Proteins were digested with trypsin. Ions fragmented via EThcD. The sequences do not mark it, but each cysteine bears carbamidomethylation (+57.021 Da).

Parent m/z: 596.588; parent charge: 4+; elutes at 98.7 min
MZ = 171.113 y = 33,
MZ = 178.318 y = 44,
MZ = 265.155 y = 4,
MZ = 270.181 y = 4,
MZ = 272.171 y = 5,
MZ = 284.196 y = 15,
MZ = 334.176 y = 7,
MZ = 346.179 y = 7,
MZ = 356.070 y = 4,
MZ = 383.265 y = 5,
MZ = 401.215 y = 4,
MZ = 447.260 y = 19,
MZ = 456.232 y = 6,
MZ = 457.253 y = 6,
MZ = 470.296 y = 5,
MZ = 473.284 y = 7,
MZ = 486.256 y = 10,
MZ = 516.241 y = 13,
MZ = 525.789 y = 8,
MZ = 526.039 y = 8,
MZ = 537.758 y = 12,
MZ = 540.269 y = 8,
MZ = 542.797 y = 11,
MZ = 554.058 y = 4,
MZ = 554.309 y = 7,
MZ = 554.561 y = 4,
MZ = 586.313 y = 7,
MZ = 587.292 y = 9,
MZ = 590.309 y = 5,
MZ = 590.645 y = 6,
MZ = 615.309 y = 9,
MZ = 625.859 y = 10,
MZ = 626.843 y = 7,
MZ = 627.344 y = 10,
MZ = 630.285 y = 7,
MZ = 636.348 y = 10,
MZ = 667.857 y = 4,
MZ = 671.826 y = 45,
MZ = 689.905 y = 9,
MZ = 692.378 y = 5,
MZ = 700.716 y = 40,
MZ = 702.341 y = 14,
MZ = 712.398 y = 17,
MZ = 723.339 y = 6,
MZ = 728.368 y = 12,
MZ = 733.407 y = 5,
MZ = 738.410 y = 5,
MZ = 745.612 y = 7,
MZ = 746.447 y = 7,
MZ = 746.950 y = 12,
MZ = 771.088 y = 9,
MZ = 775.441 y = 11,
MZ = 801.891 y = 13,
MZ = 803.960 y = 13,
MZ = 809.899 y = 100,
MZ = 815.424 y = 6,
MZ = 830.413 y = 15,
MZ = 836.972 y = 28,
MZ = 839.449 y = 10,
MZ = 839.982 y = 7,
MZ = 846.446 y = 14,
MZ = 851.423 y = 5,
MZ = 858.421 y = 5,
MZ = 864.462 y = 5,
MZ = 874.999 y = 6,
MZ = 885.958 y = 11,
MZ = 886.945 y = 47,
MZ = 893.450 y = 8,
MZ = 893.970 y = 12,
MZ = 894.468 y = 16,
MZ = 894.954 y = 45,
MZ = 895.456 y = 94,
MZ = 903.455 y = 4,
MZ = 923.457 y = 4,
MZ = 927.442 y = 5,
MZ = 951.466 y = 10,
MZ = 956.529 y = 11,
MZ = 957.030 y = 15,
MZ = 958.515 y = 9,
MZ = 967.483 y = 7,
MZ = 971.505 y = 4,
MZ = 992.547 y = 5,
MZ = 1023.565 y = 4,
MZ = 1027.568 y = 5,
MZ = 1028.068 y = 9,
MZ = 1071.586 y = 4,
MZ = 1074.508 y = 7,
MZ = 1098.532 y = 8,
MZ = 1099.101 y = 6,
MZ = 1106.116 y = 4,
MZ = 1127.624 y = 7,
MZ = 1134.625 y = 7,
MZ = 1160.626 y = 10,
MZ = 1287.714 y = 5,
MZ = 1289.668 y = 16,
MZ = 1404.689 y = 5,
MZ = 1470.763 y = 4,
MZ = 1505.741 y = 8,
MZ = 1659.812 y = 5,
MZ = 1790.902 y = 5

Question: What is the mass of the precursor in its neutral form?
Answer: First m/z − 1.00728, then × 4: 2382.323 Da.

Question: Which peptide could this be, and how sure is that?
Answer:
  GLLPADQKPLAEKIDAAYAASLK (99%)

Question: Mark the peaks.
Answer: y20(3+) (700.716); y20(4+) (525.789); y21(3+) (738.410); y21(4+) (554.058); z5 (473.284); z6 (636.348); z9 (893.450); z11 (1134.625); z13(2+) (667.857); z16(2+) (836.972); z18(2+) (958.515); z21(2+) (1099.101); b2 (171.113); b3 (284.196); b16(3+) (554.309); c7 (712.398); c12(2+) (625.859); c13(2+) (689.905); c14(2+) (746.447); c15(2+) (803.960); c17(2+) (874.999); c18(2+) (956.529); c20(2+) (1027.568); c22(2+) (1127.624); int(EKID) (486.256); y20(4+) 13C (526.039); c14(2+) 13C (746.950); c18(2+) 13C (957.030); c20(2+) 13C (1028.068)